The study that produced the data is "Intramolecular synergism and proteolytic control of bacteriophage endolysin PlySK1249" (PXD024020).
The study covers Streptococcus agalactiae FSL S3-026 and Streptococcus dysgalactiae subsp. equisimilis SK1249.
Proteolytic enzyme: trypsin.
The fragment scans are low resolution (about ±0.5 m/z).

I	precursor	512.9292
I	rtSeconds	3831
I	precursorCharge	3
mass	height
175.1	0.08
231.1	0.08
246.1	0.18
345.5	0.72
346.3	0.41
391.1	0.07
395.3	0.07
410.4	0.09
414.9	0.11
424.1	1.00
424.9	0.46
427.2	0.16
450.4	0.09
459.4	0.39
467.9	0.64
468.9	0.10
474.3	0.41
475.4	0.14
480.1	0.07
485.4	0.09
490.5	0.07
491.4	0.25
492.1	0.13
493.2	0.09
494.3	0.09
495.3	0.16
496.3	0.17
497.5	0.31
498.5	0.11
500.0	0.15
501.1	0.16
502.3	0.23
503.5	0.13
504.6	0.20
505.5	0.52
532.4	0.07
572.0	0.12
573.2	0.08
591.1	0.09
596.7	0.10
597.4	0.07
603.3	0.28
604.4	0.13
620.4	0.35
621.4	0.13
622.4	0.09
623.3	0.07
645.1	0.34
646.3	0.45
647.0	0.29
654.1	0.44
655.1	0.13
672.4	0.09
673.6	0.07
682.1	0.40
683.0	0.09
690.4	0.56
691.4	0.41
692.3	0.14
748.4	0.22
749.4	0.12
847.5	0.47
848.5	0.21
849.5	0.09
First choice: VMFEIAGVSEEVAR
Confidence: confident, 99%
Runners-up: nothing close
Mods: none
Theoretical neutral mass: 1535.7654 Da
Precursor error: +0.3 ppm
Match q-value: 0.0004
Species: Streptococcus agalactiae
Order not shown by the fragments: V1-M2, F3-I5, A6-G7, E11-V12
Explained peaks: 175.1: y1, 246.1: y2, 474.3: y4, 603.3: y5, 690.4: y6, 395.3: y7²⁺, 459.4: y9²⁺, 654.1: y12²⁺, 231.1: b2, 620.4: b5, 748.4: b7, 847.5: b8, 467.9: b9²⁺, 532.4: b10²⁺, 646.3: b12²⁺, 682.1: b13²⁺, 424.1: y8²⁺ or b8²⁺, 475.4: y4+i, 604.4: y5+i, 621.4: b5+i, 749.4: b7+i, 848.5: b8+i